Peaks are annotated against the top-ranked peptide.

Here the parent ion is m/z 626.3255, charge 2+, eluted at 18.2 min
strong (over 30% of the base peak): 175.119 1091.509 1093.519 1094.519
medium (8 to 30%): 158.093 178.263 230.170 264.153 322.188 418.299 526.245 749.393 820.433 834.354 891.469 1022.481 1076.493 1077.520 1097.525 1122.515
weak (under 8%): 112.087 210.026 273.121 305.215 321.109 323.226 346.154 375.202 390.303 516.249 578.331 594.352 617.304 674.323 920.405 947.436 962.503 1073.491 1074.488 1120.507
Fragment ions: 175.119: y1 +R | 617.304: y7 | 674.323: y8 +G | 834.354: y9 +C[+57.0215] | 418.299: b1 +[+304.2071]-L | 578.331: b2 +C[+57.0215] | 749.393: b5 +GGG | 820.433: b6 +A | 891.469: b7 +A | 962.503: b8 +A | 158.093: y1-17 | 273.121: y2-17 | 390.303: a1 | 112.087: immonium R-17 | 305.215: intact tag
First choice: [+304.2071]-LC[+57.0215]GGGAAADR
Certainty: high, 99%
PTMs: a TMTpro tag on the N-terminus and carbamidomethylation on C2
Chemical formula: C44[13C]7H87N15[15N]2O17S
Precursor mass error: +0.2 ppm
Bonds covered: 8 of 9
From protein: Aldehyde dehydrogenase, mitochondrial (Aldh2, P47738)
Termini: one end was not made by the enzyme

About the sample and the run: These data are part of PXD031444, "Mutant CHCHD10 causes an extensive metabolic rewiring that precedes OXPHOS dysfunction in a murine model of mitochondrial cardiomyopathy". Biological source: Mus musculus. Conditions of this sample: material: heart. Protease used: trypsin. Fragmentation: HCD; instrument: Orbitrap Fusion Lumos.